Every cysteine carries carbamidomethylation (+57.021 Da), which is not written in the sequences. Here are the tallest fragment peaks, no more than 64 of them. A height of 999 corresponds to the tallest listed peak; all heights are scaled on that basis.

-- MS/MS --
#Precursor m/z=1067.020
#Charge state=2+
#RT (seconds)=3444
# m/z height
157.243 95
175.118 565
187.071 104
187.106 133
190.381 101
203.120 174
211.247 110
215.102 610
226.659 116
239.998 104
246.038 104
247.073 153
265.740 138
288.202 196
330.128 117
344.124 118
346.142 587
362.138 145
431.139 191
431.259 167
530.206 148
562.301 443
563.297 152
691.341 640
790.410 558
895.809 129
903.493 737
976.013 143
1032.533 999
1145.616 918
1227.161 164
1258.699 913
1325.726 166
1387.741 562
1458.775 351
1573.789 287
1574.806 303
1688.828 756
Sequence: VDMVDDAELLELVEME(me)IR, probability 90%
PTMs: methylation on E16 | Monoisotopic mass: 2132.0381 Da | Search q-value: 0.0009 | From protein: Elongation factor Tu (tuf, A5FIJ9) | Protein's organism: Flavobacterium johnsoniae | Precursor neutral mass: 2132.025 Da
Peak annotations:
y1	175.118
int DA	187.071
a2	187.106
b2	215.102
int DM	247.073
y2	288.202
int VDD	330.128
b3	346.142
int DDAE	431.139
y3	431.259
y4	562.301
y5	691.341
y6	790.410
y7	903.493
y8	1032.533
y9	1145.616
y10	1258.699
y11	1387.741
y12	1458.775
y14	1688.828

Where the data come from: Sample source (organism): Flavobacterium johnsoniae UW101. Sample details: strain: UW101; material: soluble fraction; extract: SDS-PAGE gel bands, trypsin digest. The peptides result from digestion with trypsin. The instrument was Orbitrap Fusion Lumos.